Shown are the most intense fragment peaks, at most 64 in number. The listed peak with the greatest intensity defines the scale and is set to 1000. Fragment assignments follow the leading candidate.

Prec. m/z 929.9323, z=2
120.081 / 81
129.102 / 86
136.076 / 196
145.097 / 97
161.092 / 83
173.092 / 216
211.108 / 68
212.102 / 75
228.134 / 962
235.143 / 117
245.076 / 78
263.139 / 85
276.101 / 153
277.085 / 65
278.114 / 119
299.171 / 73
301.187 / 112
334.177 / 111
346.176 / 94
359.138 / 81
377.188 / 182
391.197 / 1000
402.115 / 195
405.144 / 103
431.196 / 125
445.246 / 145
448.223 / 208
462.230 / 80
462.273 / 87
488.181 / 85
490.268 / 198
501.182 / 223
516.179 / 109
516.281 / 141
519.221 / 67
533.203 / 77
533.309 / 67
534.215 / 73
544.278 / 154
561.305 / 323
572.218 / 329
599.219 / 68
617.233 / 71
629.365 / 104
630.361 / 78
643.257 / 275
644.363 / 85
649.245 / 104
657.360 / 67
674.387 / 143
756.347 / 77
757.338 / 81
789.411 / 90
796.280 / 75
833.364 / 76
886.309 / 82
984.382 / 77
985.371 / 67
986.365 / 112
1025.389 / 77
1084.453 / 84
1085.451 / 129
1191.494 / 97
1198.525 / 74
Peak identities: 120.081 is immonium F | 136.076 is immonium Y | 161.092 is y2 | 211.108 is b2-NH3 | 228.134 is b2 | 334.177 is internal YVA | 391.197 is b3 | 405.144 is internal QEM[Oxidation] | 462.273 is a4 | 490.268 is b4 | 519.221 is y5-H2O | 533.203 is internal QEM[Oxidation]Q | 533.309 is a5 | 544.278 is b5-NH3 | 561.305 is b5 | 649.245 is y6-NH3 | 657.360 is b6-NH3 | 674.387 is b6 | 789.411 is b7
ID: LNYVALDFEQEM[Oxidation]QTAA
P(correct): 0.85
Molecular formula: C81H123N19O29S; Calculated mass: 1857.8455 Da; Bonds covered: 7 of 15; Precursor neutral mass: 1857.850 Da; Stretches of unproven order: L1-N2, F8-T14

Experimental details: Digestion was done with trypsin. Acquired with HCD fragmentation.